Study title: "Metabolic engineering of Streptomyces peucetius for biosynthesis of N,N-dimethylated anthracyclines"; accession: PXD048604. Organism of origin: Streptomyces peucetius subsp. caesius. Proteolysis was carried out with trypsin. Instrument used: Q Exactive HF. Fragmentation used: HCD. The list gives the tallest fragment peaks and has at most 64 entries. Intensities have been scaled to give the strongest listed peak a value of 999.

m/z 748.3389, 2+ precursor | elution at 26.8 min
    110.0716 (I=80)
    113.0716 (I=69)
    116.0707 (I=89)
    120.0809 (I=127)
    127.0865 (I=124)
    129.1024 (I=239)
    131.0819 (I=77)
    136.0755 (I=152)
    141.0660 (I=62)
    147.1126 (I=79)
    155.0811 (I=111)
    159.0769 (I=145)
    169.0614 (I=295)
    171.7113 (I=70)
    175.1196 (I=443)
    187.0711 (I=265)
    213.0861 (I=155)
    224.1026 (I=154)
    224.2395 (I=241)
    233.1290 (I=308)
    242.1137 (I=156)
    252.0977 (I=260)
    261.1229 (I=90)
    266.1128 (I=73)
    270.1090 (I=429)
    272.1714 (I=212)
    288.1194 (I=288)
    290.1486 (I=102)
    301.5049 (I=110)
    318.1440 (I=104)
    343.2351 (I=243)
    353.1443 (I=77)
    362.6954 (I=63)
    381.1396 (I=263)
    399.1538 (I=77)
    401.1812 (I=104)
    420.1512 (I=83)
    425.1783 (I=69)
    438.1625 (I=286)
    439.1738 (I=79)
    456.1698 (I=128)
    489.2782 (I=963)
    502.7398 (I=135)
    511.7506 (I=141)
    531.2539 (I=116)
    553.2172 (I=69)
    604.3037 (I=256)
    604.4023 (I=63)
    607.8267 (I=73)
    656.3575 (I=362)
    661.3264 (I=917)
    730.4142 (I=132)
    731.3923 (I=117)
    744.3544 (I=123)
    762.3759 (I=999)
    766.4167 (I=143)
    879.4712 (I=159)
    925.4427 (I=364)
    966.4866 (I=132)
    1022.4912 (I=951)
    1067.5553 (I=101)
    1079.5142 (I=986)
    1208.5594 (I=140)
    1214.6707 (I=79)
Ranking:
1) EGTEGPYTGN(+0.98)GGSLR, 0.99
Calculated mass: 1494.6587 Da
Mass error: +3.1 ppm
Share of listed intensity explained: 63%
Bond coverage: 10 of 14
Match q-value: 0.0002
From protein: 3-isopropylmalate dehydrogenase (leuB, A0ABY6IC86)
Position in protein: 129-143
Residues the ladder does not order: E1-G2, G11-L14
Peak identities: internal GP-CO (127.0865), Y immonium (136.0755), internal GP (155.0811), a_2 (159.0769), b_2-H2O (169.0614), y_1 (175.1196), b_2 (187.0711), internal PY-CO (233.1290), internal PY (261.1229), b_3-H2O (270.1090), b_3 (288.1194), internal GPY (318.1440), b_4-H2O (399.1538), b_5-H2O (456.1698), y_5 (489.2782), y_10-H2O^2 (502.7398), y_10^2 (511.7506), y_11-H2O^2 (531.2539), y_6 (604.3037), y_7 (661.3264), y_8 (762.3759), y_9 (925.4427), y_10 (1022.4912), y_11 (1079.5142), y_12 (1208.5594)